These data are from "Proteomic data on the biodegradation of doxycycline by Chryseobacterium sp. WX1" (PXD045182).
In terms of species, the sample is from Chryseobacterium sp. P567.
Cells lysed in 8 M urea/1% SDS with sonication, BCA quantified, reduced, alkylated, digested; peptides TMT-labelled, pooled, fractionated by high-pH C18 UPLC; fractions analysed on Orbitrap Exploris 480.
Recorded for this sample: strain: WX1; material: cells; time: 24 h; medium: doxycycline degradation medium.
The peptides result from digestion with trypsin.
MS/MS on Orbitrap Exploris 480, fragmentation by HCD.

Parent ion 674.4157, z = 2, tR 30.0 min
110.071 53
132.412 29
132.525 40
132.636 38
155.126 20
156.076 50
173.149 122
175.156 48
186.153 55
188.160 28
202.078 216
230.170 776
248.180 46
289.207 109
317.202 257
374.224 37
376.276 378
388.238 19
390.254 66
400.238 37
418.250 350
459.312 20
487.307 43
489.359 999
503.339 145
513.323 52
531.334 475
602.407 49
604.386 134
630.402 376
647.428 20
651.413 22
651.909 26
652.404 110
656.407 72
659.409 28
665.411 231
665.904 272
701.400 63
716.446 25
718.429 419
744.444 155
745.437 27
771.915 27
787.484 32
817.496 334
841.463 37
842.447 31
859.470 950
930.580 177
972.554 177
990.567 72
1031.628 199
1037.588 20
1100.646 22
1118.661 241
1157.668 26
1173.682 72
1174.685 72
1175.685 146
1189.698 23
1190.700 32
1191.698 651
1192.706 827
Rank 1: (tmt)-STLVNDLK(tmt) (confidence 0.99)
Intensity explained: 68%; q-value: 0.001; Neutral mass: 1346.817 Da
Assignments: y(2) 489.359 | b(6) 859.470 | cleaved tag 230.170 | b(3) 531.334 | y(4) 718.429 | y(1) 376.276 | b(4) 630.402 | b(2) 418.250 | y(5) 817.496 | precursor-NH3++ 665.904 | b(1) 317.202 | precursor-H2O++ 665.411 | y(7) 1031.628 | y(6) 930.580 | b(7) 972.554 | b(5) 744.444 | a(3) 503.339 | y(3) 604.386 | a(1) 289.207 | a(2) 390.254 | y(4)-NH3 701.400 | b(3)-H2O 513.323 | a(4) 602.407 | b(2)-H2O 400.238 | b(6)-H2O 841.463 | b(6)-NH3 842.447 | a(5) 716.446